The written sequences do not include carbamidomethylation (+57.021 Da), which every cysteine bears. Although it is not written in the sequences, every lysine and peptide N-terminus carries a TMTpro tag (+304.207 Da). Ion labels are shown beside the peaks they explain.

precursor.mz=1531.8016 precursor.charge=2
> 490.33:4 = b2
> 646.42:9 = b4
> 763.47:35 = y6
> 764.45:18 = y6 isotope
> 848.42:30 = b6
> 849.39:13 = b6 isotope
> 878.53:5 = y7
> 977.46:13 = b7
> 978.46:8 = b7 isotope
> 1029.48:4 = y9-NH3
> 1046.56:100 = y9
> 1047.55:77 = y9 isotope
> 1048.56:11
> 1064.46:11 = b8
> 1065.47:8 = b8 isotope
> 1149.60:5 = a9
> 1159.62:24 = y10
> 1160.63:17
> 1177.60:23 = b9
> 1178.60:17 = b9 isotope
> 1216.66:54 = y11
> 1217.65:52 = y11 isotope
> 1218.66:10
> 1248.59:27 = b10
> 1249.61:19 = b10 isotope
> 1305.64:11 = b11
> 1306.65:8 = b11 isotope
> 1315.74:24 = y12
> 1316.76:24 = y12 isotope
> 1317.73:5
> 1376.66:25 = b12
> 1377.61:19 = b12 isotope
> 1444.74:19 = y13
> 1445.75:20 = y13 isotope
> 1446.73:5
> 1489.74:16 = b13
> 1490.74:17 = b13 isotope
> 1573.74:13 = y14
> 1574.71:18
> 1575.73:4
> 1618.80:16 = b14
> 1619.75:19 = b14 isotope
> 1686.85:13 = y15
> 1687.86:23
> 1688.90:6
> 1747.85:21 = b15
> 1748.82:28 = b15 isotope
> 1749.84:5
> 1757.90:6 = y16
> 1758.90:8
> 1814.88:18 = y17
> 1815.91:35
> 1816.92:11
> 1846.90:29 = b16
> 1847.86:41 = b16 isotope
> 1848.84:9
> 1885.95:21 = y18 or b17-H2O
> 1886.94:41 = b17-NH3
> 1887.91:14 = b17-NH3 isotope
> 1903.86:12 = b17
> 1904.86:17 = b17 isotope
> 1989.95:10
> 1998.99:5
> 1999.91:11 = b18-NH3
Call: GQGVSDESIAGALEEVGLPADLIQYAR (99%)
Modified residues: only the fixed ones
Formula: C127[13C]7H217N33[15N]2O46
Monoisotopic mass: 3061.5892 Da
Precursor error: -0.2 ppm
Bond coverage: 17 of 26
Source protein: Uncharacterized protein (KY5_2764c, A0A291Q836)
Location: 105-131
Protein's organism: Streptomyces formicae
Stretches of unproven order: G1-Q2, G3-V4, S5-D6, P19-A20, L22-R27

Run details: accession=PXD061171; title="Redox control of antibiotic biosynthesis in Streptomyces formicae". The specimen is from Streptomyces formicae. The sample: material: whole-cell biomass; medium: SFM agar; time: 5 days growth. The proteins had been digested by trypsin. Mass spectrometer Orbitrap Eclipse, fragmentation CID. The fragment scans are low resolution (about ±0.5 m/z).